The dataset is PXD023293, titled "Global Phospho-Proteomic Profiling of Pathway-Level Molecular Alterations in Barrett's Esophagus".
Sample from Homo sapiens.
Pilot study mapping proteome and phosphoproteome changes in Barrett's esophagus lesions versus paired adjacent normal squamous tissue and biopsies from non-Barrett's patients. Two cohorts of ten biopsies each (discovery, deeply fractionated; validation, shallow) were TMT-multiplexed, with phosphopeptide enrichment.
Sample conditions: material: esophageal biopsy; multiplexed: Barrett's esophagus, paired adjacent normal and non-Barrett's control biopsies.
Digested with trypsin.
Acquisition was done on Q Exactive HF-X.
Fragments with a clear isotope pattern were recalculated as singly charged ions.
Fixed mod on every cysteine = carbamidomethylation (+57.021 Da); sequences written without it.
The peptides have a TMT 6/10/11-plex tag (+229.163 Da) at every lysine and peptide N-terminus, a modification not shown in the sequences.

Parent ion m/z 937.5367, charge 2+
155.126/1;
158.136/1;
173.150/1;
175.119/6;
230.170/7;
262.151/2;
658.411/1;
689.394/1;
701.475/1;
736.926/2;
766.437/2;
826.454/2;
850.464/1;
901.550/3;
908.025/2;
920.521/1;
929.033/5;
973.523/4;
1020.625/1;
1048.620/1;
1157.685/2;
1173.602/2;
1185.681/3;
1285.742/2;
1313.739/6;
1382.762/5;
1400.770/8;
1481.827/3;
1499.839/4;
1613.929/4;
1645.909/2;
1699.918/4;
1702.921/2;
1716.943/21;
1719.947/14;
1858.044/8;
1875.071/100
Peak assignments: {"y1 +R": 175.119, "y2 +S": 262.151, "y6": 689.394, "y7 +H": 826.454, "y8 +F": 973.523, "y10 +AE": 1173.602, "b2 +NK": 701.475, "b4 +AE": 901.550, "b5 +F": 1048.620, "b6 +H": 1185.681, "b7 +Q": 1313.739, "b8 +S": 1400.770, "b9 +V": 1499.839, "b8-H2O": 1382.762, "b9-H2O": 1481.827, "a5": 1020.625, "a6": 1157.685, "a7": 1285.742, "intact tag": 230.170}
Sequences that fit:
1. NKAEFHQSVISR [99%]
Calculated monoisotopic mass: 1873.0576 Da
Precursor mass error: +0.7 ppm
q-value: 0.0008
Protein: Desmoglein-3 (DSG3, P32926)
Taxon: Homo sapiens
Stretches of unproven order: N1-K2, A3-E4